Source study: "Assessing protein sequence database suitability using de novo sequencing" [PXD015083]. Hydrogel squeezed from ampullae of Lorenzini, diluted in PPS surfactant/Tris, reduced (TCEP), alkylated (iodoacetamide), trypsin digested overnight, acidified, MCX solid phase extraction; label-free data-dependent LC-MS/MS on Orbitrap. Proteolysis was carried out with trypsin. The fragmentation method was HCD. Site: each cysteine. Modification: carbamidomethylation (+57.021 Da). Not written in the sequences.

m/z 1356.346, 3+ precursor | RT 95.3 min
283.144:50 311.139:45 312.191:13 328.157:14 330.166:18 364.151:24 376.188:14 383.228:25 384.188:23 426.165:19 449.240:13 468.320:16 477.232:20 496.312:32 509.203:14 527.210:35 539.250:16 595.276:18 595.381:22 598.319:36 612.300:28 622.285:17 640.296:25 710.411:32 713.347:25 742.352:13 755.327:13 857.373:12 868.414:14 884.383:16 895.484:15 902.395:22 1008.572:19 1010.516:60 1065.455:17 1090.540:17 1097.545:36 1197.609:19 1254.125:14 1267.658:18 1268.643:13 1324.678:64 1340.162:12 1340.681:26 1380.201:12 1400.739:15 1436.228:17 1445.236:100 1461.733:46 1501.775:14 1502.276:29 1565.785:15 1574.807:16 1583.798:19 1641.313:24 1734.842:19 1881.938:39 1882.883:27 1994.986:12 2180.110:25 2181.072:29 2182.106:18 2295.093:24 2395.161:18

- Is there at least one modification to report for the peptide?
  No, there is none to report.

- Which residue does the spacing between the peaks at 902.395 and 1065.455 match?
  The two peaks differ by 163.060; this matches tyrosine (Y), residue mass 163.063.

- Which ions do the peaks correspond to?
  y3 +DHI 384.188; y5 +TL 598.319; y6 +D 713.347; y9 +PSI 1010.516; y10 +S 1097.545; y12 +GL 1267.658; y13 +G 1324.678; y14 +H 1461.733; y15 +L 1574.807; y16 +C 1734.842; y17 +F 1881.938; y18 +I 1994.986; y20 +GQ 2180.110; y20^2 1090.540; y21 +D 2295.093; y22^2 +V 1197.609; y23^2 +L 1254.125; y25^2 +TA 1340.162; y27^2 +PL 1445.236; y28^2 +L 1501.775; b2 +YF 311.139; b4 +TD 527.210; b5 +L 640.296; b7 +FD 902.395; b8 +Y 1065.455; y27-H2O^2 1436.228; b4-H2O 509.203; b5-H2O 622.285; b7-H2O 884.383; a2 283.144; a5 612.300; internal PLT 312.191; internal TDL 330.166; internal FTD 364.151; internal DLF 376.188; internal PLTA 383.228; internal FDY 426.165; internal FTDL 477.232; internal PLTAL 496.312; internal LFDY 539.250; internal PLTALV 595.381; y28^2 M+1 1502.276

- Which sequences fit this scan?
  YFTDLFDYLPLTALVDGQIFCLHGGLSPSIDTLDHI
Reliability: 98%